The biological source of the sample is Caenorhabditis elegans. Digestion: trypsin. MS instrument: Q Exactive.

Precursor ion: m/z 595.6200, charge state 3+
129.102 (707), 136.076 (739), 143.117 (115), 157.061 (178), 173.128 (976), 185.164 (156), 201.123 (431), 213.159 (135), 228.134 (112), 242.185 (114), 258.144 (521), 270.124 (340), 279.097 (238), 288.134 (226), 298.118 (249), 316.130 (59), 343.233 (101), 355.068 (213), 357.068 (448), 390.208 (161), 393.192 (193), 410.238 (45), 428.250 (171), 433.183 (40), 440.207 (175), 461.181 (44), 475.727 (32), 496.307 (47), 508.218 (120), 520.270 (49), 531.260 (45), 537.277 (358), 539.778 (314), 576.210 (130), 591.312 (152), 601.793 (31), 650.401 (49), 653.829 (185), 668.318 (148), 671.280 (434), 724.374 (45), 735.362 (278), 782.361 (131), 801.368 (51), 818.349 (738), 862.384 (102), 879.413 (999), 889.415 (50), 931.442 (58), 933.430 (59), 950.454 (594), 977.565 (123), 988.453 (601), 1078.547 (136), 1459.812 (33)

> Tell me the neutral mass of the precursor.
The m/z less the proton mass (1.00728), all multiplied by 3, is 1783.838 Da.

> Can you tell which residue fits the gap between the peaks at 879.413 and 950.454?
They sit 71.041 apart, and that matches alanine (A) (residue mass 71.037).

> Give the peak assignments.
y3 +NTR at 390.208, y4 +F at 537.277, y5 +M at 668.318, y6 +N at 782.361, y7 +P at 879.413, y7²⁺ at 440.207, y8 +A at 950.454, y8²⁺ at 475.727, y9 +K at 1078.547, y9²⁺ at 539.778, y11²⁺ +DI at 653.829, y12²⁺ +Y at 735.362, b2 +EW at 316.130, y7-NH3 at 862.384, y8-NH3 at 933.430, y9-NH3²⁺ at 531.260, b2-H2O at 298.118, b3-H2O at 461.181, b4-H2O at 576.210, b7-NH3 at 889.415, a2 at 288.134, internal IK at 242.185, internal YD at 279.097, internal DIKA at 428.250, immonium Y at 136.076

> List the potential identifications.
EWYDIKAPNMFNTR (0.99)

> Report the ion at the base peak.
Peak at m/z 879.413, assigned y7: the last 7 residues (PNMFNTR), charge 1+.